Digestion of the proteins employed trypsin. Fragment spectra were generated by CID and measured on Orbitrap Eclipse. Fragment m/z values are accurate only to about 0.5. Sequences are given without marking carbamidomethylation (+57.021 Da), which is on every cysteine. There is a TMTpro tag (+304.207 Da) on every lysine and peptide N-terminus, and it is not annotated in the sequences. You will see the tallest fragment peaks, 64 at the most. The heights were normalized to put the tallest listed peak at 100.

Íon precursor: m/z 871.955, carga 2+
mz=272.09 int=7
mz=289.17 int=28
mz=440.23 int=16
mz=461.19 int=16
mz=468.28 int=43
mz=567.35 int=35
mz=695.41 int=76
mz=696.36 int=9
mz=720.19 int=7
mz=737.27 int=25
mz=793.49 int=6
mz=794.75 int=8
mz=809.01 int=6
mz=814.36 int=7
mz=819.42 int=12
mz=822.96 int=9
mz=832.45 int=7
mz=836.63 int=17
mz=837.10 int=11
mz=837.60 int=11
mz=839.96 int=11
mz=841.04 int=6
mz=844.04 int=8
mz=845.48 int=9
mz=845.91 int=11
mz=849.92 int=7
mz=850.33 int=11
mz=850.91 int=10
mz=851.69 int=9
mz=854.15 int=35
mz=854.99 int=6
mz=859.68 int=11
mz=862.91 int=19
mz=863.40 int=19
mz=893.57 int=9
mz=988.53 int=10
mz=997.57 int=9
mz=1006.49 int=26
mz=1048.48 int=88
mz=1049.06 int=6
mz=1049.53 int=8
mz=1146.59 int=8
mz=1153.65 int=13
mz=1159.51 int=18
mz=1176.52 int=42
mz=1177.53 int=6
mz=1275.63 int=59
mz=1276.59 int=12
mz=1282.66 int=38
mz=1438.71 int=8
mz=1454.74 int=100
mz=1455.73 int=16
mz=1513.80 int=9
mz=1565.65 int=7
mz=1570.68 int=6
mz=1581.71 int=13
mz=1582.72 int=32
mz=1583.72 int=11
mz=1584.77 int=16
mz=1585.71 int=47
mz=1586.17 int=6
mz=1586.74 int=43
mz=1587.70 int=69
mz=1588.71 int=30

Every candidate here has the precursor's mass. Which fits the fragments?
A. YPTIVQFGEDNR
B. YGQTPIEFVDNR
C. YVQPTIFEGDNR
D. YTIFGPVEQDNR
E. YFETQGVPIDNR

C; YVQPTIFEGDNR.

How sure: 0.99
Peak annotations: 289.17 -> y2, 461.19 -> y4, 737.27 -> y6, 850.33 -> y7, 1048.48 -> y9, 1176.52 -> y10, 1275.63 -> y11, 468.28 -> b1, 567.35 -> b2, 695.41 -> b3, 893.57 -> b5, 1006.49 -> b6, 1153.65 -> b7, 1282.66 -> b8, 1454.74 -> b10, 272.09 -> y2-NH3, 720.19 -> y6-NH3, 832.45 -> y7-H2O, 1159.51 -> y10-NH3, 988.53 -> b6-H2O, 440.23 -> a1, 862.91 -> precursor-H2O++, 696.36 -> b3 iso1, 1177.53 -> y10 iso1, 1276.59 -> y11 iso1, 1455.73 -> b10 iso1